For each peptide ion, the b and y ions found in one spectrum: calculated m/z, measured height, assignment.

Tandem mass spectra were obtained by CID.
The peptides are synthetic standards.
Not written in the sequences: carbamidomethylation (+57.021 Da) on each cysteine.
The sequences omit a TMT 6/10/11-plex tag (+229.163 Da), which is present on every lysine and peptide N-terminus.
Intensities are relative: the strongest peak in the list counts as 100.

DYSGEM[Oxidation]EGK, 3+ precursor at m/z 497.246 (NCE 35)
[355.191,88%] "y(4)²⁺";
[376.276,15%] "y(1)";
[419.713,9%] "y(5)²⁺";
[433.297,100%] "y(2)";
[448.223,13%] "y(6)²⁺";
[508.260,20%] "b(2)";
[562.340,62%] "y(3)";
[595.292,16%] "b(3)";
[652.314,11%] "b(4)";
[709.375,15%] "y(4)";
[781.357,48%] "b(5)";
[838.418,1%] "y(5)";
[895.439,1%] "y(6)";
[928.392,2%] "b(6)"

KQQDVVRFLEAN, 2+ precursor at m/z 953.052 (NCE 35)
[578.858,6%] "b(6)²⁺";
[587.428,20%] "b(1)";
[656.909,28%] "b(7)²⁺";
[659.841,2%] "y(11)²⁺";
[715.487,12%] "b(2)";
[730.443,18%] "b(8)²⁺";
[749.394,6%] "y(6)";
[786.985,41%] "b(9)²⁺";
[843.545,21%] "b(3)";
[848.462,5%] "y(7)";
[851.506,100%] "b(10)²⁺";
[887.025,74%] "b(11)²⁺";
[958.572,85%] "b(4)";
[1057.641,11%] "b(5)";
[1062.558,5%] "y(9)";
[1156.709,13%] "b(6)";
[1190.616,3%] "y(10)";
[1312.810,1%] "b(7)";
[1318.675,6%] "y(11)"

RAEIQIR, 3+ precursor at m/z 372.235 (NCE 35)
[175.119,27%] "y(1)";
[193.639,10%] "b(1)²⁺";
[208.634,2%] "y(3)²⁺";
[229.158,7%] "b(2)²⁺";
[265.176,3%] "y(4)²⁺";
[288.203,20%] "y(2)";
[293.679,82%] "b(3)²⁺";
[329.698,2%] "y(5)²⁺";
[350.221,14%] "b(4)²⁺";
[365.216,2%] "y(6)²⁺";
[386.271,2%] "b(1)";
[414.250,100%] "b(5)²⁺";
[416.262,46%] "y(3)";
[457.308,28%] "b(2)";
[470.793,35%] "b(6)²⁺";
[529.346,30%] "y(4)";
[586.351,1%] "b(3)";
[658.388,4%] "y(5)";
[699.435,2%] "b(4)";
[729.425,4%] "y(6)";
[827.494,7%] "b(5)"

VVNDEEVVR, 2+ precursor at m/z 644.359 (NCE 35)
[274.187,2%] "y(2)";
[329.239,25%] "b(1)";
[373.256,20%] "y(3)";
[428.307,11%] "b(2)";
[502.298,33%] "y(4)";
[542.350,10%] "b(3)";
[631.341,100%] "y(5)";
[657.377,91%] "b(4)";
[746.368,6%] "y(6)";
[786.419,31%] "b(5)";
[860.411,17%] "y(7)";
[915.462,53%] "b(6)";
[959.479,48%] "y(8)";
[1014.531,29%] "b(7)";
[1113.599,28%] "b(8)"

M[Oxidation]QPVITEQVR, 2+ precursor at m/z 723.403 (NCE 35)
[377.206,20%] "b(1)";
[402.246,22%] "y(3)";
[471.274,3%] "y(8)²⁺";
[505.264,28%] "b(2)";
[531.289,6%] "y(4)";
[535.304,2%] "y(9)²⁺";
[602.317,1%] "b(3)";
[632.336,11%] "y(5)";
[701.385,51%] "b(4)";
[745.420,8%] "y(6)";
[814.469,18%] "b(5)";
[844.489,3%] "y(7)";
[915.517,9%] "b(6)";
[941.541,100%] "y(8)";
[1044.560,24%] "b(7)";
[1069.600,36%] "y(9)";
[1172.618,9%] "b(8)";
[1271.687,16%] "b(9)"

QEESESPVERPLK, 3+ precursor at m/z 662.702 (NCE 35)
[293.710,1%] "y(3)²⁺";
[371.760,22%] "y(4)²⁺";
[376.276,12%] "y(1)";
[436.282,1%] "y(5)²⁺";
[485.816,3%] "y(6)²⁺";
[487.271,1%] "b(2)";
[489.360,4%] "y(2)";
[534.342,13%] "y(7)²⁺";
[577.858,100%] "y(8)²⁺";
[586.413,41%] "y(3)";
[616.314,3%] "b(3)";
[642.380,39%] "y(9)²⁺";
[685.896,1%] "y(10)²⁺";
[700.846,24%] "b(10)²⁺";
[703.346,16%] "b(4)";
[742.514,3%] "y(4)";
[749.373,3%] "b(11)²⁺";
[750.417,2%] "y(11)²⁺";
[805.915,6%] "b(12)²⁺";
[814.938,12%] "y(12)²⁺";
[832.389,33%] "b(5)";
[871.556,3%] "y(5)";
[919.421,12%] "b(6)";
[1067.677,2%] "y(7)";
[1115.542,3%] "b(8)";
[1154.709,1%] "y(8)";
[1244.584,5%] "b(9)"

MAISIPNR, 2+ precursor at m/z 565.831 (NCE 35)
[175.119,19%] "y(1)";
[289.162,2%] "y(2)";
[350.211,1%] "y(6)²⁺";
[361.211,53%] "b(1)";
[386.215,38%] "y(3)";
[432.248,58%] "b(2)";
[499.299,13%] "y(4)";
[545.332,59%] "b(3)";
[586.331,48%] "y(5)";
[632.364,97%] "b(4)";
[699.415,55%] "y(6)";
[745.448,100%] "b(5)";
[770.452,99%] "y(7)";
[842.501,1%] "b(6)";
[956.544,31%] "b(7)"

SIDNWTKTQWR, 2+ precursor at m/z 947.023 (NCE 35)
[317.202,7%] "b(1)";
[361.198,4%] "y(2)";
[430.286,4%] "b(2)";
[474.285,4%] "y(5)²⁺";
[489.257,4%] "y(3)";
[545.313,83%] "b(3)";
[590.305,11%] "y(4)";
[617.848,6%] "y(7)²⁺";
[652.374,9%] "b(7)²⁺";
[659.356,15%] "b(4)";
[674.870,100%] "y(8)²⁺";
[732.383,7%] "y(9)²⁺";
[766.927,17%] "b(9)²⁺";
[788.925,11%] "y(10)²⁺";
[845.435,19%] "b(5)";
[859.967,28%] "b(10)²⁺";
[1048.610,15%] "y(6)";
[1234.689,15%] "y(7)";
[1303.741,7%] "b(7)";
[1348.732,98%] "y(8)";
[1404.789,4%] "b(8)";
[1463.759,17%] "y(9)";
[1532.847,4%] "b(9)";
[1576.843,9%] "y(10)";
[1718.927,28%] "b(10)"

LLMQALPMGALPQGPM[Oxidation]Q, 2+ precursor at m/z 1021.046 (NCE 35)
[391.165,2%] "y(3)";
[448.186,6%] "y(4)";
[587.379,1%] "b(3)";
[673.297,91%] "y(6)";
[715.437,2%] "b(4)";
[786.474,22%] "b(5)";
[857.419,2%] "y(8)";
[899.559,52%] "b(6)";
[914.440,5%] "y(9)";
[996.611,1%] "b(7)";
[1127.652,6%] "b(8)";
[1142.533,46%] "y(11)";
[1184.673,2%] "b(9)";
[1255.617,19%] "y(12)";
[1326.654,1%] "y(13)";
[1368.794,100%] "b(11)";
[1593.906,7%] "b(13)";
[1650.927,3%] "b(14)"

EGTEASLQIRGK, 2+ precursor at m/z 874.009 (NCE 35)
[359.213,13%] "b(1)";
[376.276,8%] "y(1)";
[416.234,8%] "b(2)";
[433.297,19%] "y(2)";
[472.316,5%] "y(6)²⁺";
[515.832,4%] "y(7)²⁺";
[517.282,12%] "b(3)";
[551.351,22%] "y(8)²⁺";
[589.398,11%] "y(3)";
[615.872,2%] "y(9)²⁺";
[646.325,43%] "b(4)";
[657.864,11%] "b(10)²⁺";
[666.396,3%] "y(10)²⁺";
[686.375,5%] "b(11)²⁺";
[694.907,100%] "y(11)²⁺";
[702.482,16%] "y(4)";
[717.362,20%] "b(5)";
[804.394,12%] "b(6)";
[830.541,21%] "y(5)";
[917.478,13%] "b(7)";
[943.625,19%] "y(6)";
[1030.657,29%] "y(7)";
[1045.536,20%] "b(8)";
[1101.694,43%] "y(8)";
[1158.620,14%] "b(9)";
[1230.737,15%] "y(9)";
[1314.721,12%] "b(10)";
[1331.784,12%] "y(10)";
[1371.743,11%] "b(11)";
[1388.806,35%] "y(11)"